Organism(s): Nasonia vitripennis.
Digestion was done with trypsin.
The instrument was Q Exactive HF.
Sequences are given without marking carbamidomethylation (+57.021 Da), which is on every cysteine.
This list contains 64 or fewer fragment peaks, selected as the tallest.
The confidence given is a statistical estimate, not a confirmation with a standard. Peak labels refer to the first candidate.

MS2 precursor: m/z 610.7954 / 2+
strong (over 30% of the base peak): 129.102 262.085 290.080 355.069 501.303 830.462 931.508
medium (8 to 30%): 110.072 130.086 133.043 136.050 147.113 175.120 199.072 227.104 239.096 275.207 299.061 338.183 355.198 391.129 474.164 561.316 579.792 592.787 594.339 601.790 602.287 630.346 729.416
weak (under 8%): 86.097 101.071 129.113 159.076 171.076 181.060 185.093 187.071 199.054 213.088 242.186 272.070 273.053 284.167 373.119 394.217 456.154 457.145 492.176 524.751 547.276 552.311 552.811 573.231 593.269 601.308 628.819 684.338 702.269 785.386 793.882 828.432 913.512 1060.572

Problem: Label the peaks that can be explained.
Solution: 129.102 is y(1)-H2O | 931.508 is y(8) | 501.303 is y(4) | 290.080 is b(2) | 262.085 is a(2) | 830.462 is y(7) | 275.207 is y(2) | 147.113 is y(1) | 729.416 is y(6) | 602.287 is precursor-NH3²⁺ | 630.346 is y(5) | 355.198 is PEK internal | 133.043 is a(1) | 601.790 is precursor-H2O²⁺ | 391.129 is b(3) | 474.164 is b(4)-H2O | 130.086 is y(1)-NH3 | 227.104 is EP internal | 373.119 is b(3)-H2O | 573.231 is b(5)-H2O | 272.070 is b(2)-H2O | 492.176 is b(4) | 702.269 is b(6)-H2O

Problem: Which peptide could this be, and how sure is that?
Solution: CETTVEPEKK
Confidence in the match: firm

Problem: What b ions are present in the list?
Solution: b2, b3 and b4.

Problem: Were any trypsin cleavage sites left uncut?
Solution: 1 (after K9).

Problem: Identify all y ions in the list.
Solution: y1, y2, y4, y5, y6, y7 and y8.

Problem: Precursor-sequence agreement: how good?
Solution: The m/z should be 610.7950 in theory, so the error is +0.6 ppm.